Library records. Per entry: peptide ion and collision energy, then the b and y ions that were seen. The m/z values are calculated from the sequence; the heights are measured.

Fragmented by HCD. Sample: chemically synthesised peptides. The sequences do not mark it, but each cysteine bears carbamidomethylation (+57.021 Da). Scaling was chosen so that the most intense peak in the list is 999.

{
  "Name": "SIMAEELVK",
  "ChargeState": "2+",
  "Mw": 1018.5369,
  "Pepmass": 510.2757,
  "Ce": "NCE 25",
  "mz": [147.113,201.123,246.181,332.164,359.265,403.201,410.218,466.760,488.308,617.350,688.388,819.428],
  "intensity": [30,420,20,50,10,10,200,20,20,80,290,999],
  "annotation": ["y1","b2","y2","b3","y3","b4","y7^2","y8^2","y4","y5","y6","y7"]
}

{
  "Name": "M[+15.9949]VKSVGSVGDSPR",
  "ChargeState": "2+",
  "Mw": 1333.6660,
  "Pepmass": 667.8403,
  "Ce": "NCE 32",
  "mz": [175.119,247.111,272.172,359.204,375.206,462.238,531.252,532.258,544.788,561.307,594.323,618.328,630.321,717.353,774.374,804.428,873.442,960.474,976.477,1088.569,1187.638],
  "intensity": [60,230,60,400,70,100,140,20,529,80,50,60,70,130,719,10,370,999,90,380,30],
  "annotation": ["y1","b2","y2","y3","b3","b4","y5","b11^2","y11^2","b5","y12^2","b6","y6","y7","y8","b8","y9","y10","b10","y11","y12"]
}

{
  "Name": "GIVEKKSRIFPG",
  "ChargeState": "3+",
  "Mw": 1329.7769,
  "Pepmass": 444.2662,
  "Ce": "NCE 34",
  "mz": [171.113,173.092,270.181,320.160,399.224,402.740,449.777,466.787,506.319,527.319,531.309,579.853,580.843,589.346,676.378,742.446,804.473,932.568,1061.610],
  "intensity": [270,999,60,90,10,20,150,300,70,20,130,140,460,30,330,20,390,200,40],
  "annotation": ["b2","y2","b3","y3","b4","y7^2","b8^2","y8^2","b9^2","b5","y9^2","b10^2","y10^2","y5","y6","b7","y7","y8","y9"]
}

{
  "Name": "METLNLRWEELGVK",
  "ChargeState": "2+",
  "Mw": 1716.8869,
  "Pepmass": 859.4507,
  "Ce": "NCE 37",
  "mz": [147.113,246.181,261.090,303.203,362.138,416.287,475.222,545.329,674.372,729.409,858.450,1016.552,1129.636,1173.572,1243.679,1302.615,1356.763,1415.699,1457.811,1472.720],
  "intensity": [999,310,579,500,300,310,70,100,90,90,270,150,110,290,200,779,70,100,150,549],
  "annotation": ["y1","y2","b2","y3","b3","y4","b4","y5","y6","y12^2","b7","y8","y9","b9","y10","b10","y11","b11","y12","b12"]
}

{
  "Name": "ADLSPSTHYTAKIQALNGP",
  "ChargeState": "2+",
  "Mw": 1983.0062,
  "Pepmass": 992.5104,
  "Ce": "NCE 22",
  "mz": [287.135,387.187,400.219,471.256,599.315,792.904,799.420,840.494,842.936,849.446,899.478,906.468,934.979,972.442,1012.579,1144.527,1175.642,1312.701,1385.706],
  "intensity": [132,132,96,144,193,132,842,108,217,879,939,999,939,156,205,132,144,132,156],
  "annotation": ["y3","b4","y4","y5","y6","b15^2","y15^2","y8","y16^2","b16^2","y17^2","b17^2","b18^2","b9","y10","b11","y11","y12","b13"]
}

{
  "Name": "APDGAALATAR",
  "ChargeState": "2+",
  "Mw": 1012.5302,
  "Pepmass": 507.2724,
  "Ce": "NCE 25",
  "mz": [169.097,175.119,246.156,284.124,341.146,347.204,412.183,418.241,471.754,483.220,531.325,596.304,602.362,667.341,673.399,730.421,845.448,942.500],
  "intensity": [120,20,10,90,80,50,120,160,999,70,170,40,230,10,50,130,230,10],
  "annotation": ["b2","y1","y2","b3","b4","y3","b5","y4","y10^2","b6","y5","b7","y6","b8","y7","y8","y9","y10"]
}

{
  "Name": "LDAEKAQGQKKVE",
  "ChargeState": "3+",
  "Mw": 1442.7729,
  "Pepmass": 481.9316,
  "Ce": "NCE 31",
  "mz": [148.060,229.118,247.129,300.155,344.703,375.224,503.319,508.298,572.820,599.333,608.338,648.867,665.852,688.399,816.457,887.495],
  "intensity": [70,270,60,30,20,70,40,180,140,60,759,30,999,60,20,60],
  "annotation": ["y1","b2","y2","b3","y6^2","y3","y4","y9^2","y10^2","b11^2","y11^2","b12^2","y12^2","y6","y7","y8"]
}

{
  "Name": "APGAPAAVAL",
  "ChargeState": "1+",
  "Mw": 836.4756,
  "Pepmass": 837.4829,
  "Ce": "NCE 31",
  "mz": [169.097,203.139,226.119,297.156,302.207,373.245,394.208,465.246,536.283,541.334,612.372,635.351,669.393,706.388,766.446],
  "intensity": [250,70,529,649,30,40,509,999,839,889,50,879,20,270,170],
  "annotation": ["b2","y2","b3","b4","y3","y4","b5","b6","b7","y6","y7","b8","y8","b9","y9"]
}

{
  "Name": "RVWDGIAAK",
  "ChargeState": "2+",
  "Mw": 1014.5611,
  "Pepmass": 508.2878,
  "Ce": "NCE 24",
  "mz": [147.113,218.150,289.187,364.198,399.716,435.235,442.256,459.293,557.283,574.320,614.305,727.389,760.399,798.426,859.467,869.463],
  "intensity": [559,519,310,90,210,50,40,809,979,40,180,539,40,879,70,999],
  "annotation": ["y1","y2","y3","b6^2","b7^2","b8^2","b3","y5","b4","y6","b5","b6","y7","b7","y8","b8"]
}

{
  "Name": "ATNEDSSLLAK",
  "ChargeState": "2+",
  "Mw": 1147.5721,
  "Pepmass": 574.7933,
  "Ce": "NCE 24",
  "mz": [147.113,173.092,218.150,287.135,331.234,416.178,444.318,488.751,531.205,531.350,539.275,618.382,733.409,818.353,862.452,931.437,976.495,1002.474],
  "intensity": [120,390,220,70,120,100,30,470,30,90,310,260,699,20,450,40,999,20],
  "annotation": ["y1","b2","y2","b3","y3","b4","y4","y9^2","b5","y5","y10^2","y6","y7","b8","y8","b9","y9","b10"]
}

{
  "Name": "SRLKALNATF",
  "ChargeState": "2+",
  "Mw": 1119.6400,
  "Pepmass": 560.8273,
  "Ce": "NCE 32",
  "mz": [166.086,244.140,267.134,335.224,338.171,357.224,392.245,427.764,439.261,478.288,485.319,556.357,565.298,636.335,669.441,783.484,854.521,877.514,955.568],
  "intensity": [629,160,999,70,50,130,150,480,20,609,400,420,30,20,609,679,709,40,120],
  "annotation": ["y1","b2","y2","b6^2","y3","b3","b7^2","b8^2","y8^2","b9^2","b4","b5","y5","y6","b6","b7","b8","y8","b9"]
}

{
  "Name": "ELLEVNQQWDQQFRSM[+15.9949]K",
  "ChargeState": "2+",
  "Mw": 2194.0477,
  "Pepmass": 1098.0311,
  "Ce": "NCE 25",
  "mz": [855.904,920.426,940.467,976.968,1055.494,1241.573,1255.595],
  "intensity": [666,333,999,666,333,333,333],
  "annotation": ["y13^2","y14^2","y7","y15^2","y8","y9","b10"]
}

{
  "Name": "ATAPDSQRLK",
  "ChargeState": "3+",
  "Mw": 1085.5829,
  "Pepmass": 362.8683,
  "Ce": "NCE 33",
  "mz": [147.113,173.092,260.197,316.198,373.711,416.298,422.238,457.756,544.357,631.389,746.416,843.468],
  "intensity": [110,190,50,120,90,80,839,80,110,679,999,290],
  "annotation": ["y1","b2","y2","y5^2","y6^2","y3","y7^2","y8^2","y4","y5","y6","y7"]
}